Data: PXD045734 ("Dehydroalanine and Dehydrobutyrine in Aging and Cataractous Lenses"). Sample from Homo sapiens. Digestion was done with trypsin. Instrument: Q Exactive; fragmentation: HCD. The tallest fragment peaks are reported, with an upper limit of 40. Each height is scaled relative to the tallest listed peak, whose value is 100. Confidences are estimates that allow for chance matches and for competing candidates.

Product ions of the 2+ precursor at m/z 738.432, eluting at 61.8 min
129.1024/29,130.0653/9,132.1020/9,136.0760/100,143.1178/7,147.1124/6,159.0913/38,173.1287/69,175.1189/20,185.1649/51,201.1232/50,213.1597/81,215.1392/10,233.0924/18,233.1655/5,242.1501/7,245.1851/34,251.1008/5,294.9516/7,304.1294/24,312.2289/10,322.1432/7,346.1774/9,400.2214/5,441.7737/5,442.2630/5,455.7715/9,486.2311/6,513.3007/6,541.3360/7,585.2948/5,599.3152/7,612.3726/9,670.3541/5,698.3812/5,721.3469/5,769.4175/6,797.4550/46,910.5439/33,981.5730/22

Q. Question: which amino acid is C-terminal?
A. Leucine or isoleucine, i.e. L/I.

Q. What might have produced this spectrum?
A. {"VLVTGAAGQIAYSLL": 0.99}

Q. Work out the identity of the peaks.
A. 132.1020 is y1; 136.0760 is Imm-Y; 173.1287 is internal VT-CO; 185.1649 is a2; 201.1232 is internal VT; 213.1597 is b2; 233.0924 is internal YS-H2O; 242.1501 is internal QI; 245.1851 is y2; 251.1008 is internal YS; 304.1294 is internal AYS-H2O; 312.2289 is b3; 322.1432 is internal AYS; 541.3360 is b6; 612.3726 is b7; 797.4550 is b9; 910.5439 is b10; 981.5730 is b11

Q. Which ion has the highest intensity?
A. What appears at m/z 136.0760 is Imm-Y, namely the immonium ion of tyrosine.